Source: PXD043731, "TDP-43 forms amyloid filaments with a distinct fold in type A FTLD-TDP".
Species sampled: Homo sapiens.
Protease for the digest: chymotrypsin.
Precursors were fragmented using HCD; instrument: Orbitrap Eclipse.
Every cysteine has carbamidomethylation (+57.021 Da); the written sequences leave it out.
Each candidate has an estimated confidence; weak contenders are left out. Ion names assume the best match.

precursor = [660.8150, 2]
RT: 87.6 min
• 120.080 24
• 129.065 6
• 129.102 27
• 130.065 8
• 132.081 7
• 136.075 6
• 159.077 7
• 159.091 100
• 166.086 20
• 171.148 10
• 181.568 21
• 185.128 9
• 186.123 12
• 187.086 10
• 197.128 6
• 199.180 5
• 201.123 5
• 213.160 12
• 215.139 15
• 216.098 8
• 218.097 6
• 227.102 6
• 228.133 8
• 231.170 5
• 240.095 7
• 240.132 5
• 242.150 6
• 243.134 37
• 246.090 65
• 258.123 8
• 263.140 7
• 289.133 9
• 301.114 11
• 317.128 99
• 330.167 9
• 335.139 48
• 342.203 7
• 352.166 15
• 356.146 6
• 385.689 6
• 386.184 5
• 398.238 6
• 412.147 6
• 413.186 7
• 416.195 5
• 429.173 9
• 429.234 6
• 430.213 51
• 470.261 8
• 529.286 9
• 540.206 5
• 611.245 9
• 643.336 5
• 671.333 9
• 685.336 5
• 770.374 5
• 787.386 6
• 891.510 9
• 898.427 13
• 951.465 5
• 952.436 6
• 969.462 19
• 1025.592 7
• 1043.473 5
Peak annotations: 120.08 [imm F] | 159.09 [imm W] | 166.09 [y1] | 215.14 [a2] | 243.13 [b2] | 301.11 [int QGD] | 342.20 [b3] | 352.17 [y2] | 386.18 [int QAW] | 429.17 [int QGDQ] | 470.26 [b4] | 770.37 [b7] | 898.43 [b8] | 952.44 [b9-NH3] | 969.46 [b9]
What it could be:
#1 IEVQGDQQAWF - 99%
Modifications: none; Molecular formula: C60H85N15O19; Precursor mass error: +0.6 ppm; Precursor neutral mass: 1319.615 Da; Termini: one end was not made by the enzyme